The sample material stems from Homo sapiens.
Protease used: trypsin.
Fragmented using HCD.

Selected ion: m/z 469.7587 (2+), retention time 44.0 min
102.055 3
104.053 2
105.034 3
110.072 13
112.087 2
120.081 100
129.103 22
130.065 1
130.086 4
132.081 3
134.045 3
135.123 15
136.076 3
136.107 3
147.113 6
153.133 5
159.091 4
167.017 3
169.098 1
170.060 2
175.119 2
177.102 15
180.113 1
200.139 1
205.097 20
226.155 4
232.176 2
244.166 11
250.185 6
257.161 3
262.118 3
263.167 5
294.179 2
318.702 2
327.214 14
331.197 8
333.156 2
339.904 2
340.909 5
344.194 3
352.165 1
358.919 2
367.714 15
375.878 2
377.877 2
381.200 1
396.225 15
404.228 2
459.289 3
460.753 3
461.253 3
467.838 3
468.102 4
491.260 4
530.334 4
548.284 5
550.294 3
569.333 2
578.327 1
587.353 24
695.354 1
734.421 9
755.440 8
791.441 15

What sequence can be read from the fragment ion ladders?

Precursor at m/z 469.7587 and 2+, hence neutral mass 937.503 Da.

Reading from the C-terminal end, the y series starts at water plus a proton (19.018):
y1 147.113: +128.095 = K
y2 244.166: +97.053 = P
y3 331.197: +87.031 = S
y4 459.289: +128.092 = K
y5 530.334: +71.045 = A
y6 587.353: +57.019 = G
y7 734.421: +147.068 = F
y8 791.441: +57.020 = G
Spacing between the final y ion and MH+: 147.07 = F

b ions: N-terminus first, starting mass one proton (1.007):
b2 205.097: +204.090 = maybe F + G; order not shown
b3 352.165: +147.068 = F
b(n) 695.354: +343.189 = a stretch that the mass alone does not identify
The last b ion falls 225.15 short of MH+ minus water, which corresponds to maybe K + P; order not shown

The peptide matched here is FGFGAKSPK; its mass is calculated as 937.502 Da.

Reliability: secure
Identified fragments:
mz,ion
147.113,y1
244.166,y2
331.197,y3
459.289,y4
530.334,y5
587.353,y6
294.179,y6++
734.421,y7
367.714,y7++
791.441,y8
396.225,y8++
205.097,b2
352.165,b3
695.354,b7
129.103,y1-H2O
130.086,y1-NH3
226.155,y2-H2O
177.102,a2
460.753,precursor-H2O++
200.139,internal-AK
257.161,internal-GAK
262.118,internal-GFG
333.156,internal-GFGA
344.194,internal-GAKS
404.228,internal-FGAK
120.081,imm(F)
461.253,precursor-H2O++ isotope